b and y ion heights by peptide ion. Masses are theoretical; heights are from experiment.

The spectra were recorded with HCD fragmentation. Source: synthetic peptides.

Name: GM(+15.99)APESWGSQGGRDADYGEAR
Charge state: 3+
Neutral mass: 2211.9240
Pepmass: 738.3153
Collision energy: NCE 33
1004.941;0.358 (y19(2+))
969.422;1.000 (y18(2+))
920.896;0.209 (y17(2+))
856.375;0.449 (y16(2+))
812.859;0.168 (y15(2+))
781.348;0.067 (y7)
719.819;0.359 (y14(2+))
691.308;0.088 (y13(2+))
647.792;0.038 (y12(2+))
595.283;0.274 (y5)
583.763;0.042 (y11(2+))
298.145;0.039 (y5(2+))
276.101;0.193 (b3)
246.156;0.143 (y2)
205.064;0.520 (b2)
175.119;0.100 (y1)
END

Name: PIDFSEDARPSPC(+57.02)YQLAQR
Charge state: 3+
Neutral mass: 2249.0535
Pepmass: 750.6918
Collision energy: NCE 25
1219.589;0.018 (y10)
1215.564;0.007 (b11)
1077.008;0.162 (y18(2+))
1035.504;0.012 (y8)
1031.479;0.010 (b9)
1020.466;1.000 (y17(2+))
962.952;0.230 (y16(2+))
938.451;0.006 (y7)
889.418;0.288 (y15(2+))
882.388;0.010 (b15(2+))
845.902;0.107 (y14(2+))
804.341;0.075 (b7)
781.381;0.078 (y13(2+))
778.421;0.009 (y6)
736.827;0.010 (b13(2+))
723.867;0.398 (y12(2+))
688.349;0.056 (y11(2+))
615.357;0.007 (y5)
610.298;0.025 (y10(2+))
608.286;0.017 (b11(2+))
560.271;0.029 (b5)
518.256;0.033 (y8(2+))
516.243;0.040 (b9(2+))
487.299;0.014 (y4)
473.239;0.080 (b4)
374.215;0.014 (y3)
326.171;0.262 (b3)
303.178;0.003 (y2)
211.144;0.335 (b2)
175.119;0.034 (y1)
END

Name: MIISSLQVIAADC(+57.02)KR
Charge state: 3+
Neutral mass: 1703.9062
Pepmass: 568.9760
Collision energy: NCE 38
1060.557;0.212 (y9)
932.498;0.593 (y8)
833.430;0.966 (y7)
720.346;1.000 (y6)
649.309;0.392 (y5)
463.245;0.280 (y3)
245.132;0.349 (b2)
175.119;0.720 (y1)
END